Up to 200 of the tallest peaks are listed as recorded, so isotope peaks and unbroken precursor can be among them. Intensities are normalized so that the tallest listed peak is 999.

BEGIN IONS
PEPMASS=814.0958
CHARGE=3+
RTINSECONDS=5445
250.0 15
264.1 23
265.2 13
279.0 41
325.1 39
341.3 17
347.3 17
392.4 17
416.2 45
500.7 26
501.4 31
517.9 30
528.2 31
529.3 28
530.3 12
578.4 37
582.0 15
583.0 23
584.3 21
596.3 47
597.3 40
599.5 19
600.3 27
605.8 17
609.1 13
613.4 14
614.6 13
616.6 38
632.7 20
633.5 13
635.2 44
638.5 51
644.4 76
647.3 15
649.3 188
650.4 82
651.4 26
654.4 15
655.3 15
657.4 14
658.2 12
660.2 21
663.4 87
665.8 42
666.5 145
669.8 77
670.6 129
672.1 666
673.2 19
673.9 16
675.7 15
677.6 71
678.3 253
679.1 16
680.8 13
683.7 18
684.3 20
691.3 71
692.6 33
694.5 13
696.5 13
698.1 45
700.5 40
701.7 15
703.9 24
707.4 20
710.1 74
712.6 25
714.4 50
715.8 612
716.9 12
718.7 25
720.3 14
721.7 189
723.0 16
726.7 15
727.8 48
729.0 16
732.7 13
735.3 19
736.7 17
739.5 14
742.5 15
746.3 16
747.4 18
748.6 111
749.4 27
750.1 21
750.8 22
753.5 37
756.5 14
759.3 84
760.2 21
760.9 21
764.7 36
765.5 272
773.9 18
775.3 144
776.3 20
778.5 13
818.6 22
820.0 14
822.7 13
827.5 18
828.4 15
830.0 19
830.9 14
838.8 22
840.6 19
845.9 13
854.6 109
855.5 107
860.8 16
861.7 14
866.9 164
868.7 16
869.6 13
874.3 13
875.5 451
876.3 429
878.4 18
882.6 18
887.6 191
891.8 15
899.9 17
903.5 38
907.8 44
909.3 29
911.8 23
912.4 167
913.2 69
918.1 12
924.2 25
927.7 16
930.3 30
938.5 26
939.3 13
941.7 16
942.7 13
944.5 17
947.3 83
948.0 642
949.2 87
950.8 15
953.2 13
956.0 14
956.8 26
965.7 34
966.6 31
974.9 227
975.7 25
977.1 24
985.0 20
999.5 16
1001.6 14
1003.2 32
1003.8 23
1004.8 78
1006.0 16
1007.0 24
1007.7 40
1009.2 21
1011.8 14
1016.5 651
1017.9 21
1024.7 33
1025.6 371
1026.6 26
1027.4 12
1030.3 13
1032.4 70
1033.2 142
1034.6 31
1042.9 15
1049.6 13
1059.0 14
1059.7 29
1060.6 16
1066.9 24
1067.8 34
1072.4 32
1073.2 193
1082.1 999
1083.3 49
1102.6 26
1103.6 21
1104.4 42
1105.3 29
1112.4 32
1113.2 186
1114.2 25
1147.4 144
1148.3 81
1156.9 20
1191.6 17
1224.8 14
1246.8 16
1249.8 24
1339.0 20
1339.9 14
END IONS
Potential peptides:
* MSKHVERPIIFPISNPTTLME (99%)
PTMs: none
Elemental formula: C109H178N28O31S2
Precursor mass error: +0.1 ppm
Explained intensity: 17%
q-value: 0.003
Protein's organism: Schizosaccharomyces pombe
Peak identities: 1016.5 b18-H2O 2+ or b18-NH3 2+, 875.5 b15 2+, 974.9 b17 2+, 721.7 b19 3+, 866.9 b15-NH3 2+ or b15-H2O 2+, 1147.4 b20 2+, 775.3 b13 2+, 691.3 y6, 279.0 y2, 1249.8 y11

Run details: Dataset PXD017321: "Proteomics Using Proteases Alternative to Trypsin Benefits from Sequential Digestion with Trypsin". Biological source: Schizosaccharomyces pombe OY26. Experimental condition: strain: oy26; material: whole cell lysate; extract: in-gel digest with GluC. Digestion enzyme: Glu-C. Spectra were recorded on LTQ Orbitrap Elite using CID fragmentation. MS2 resolution: low (0.5 m/z tolerance).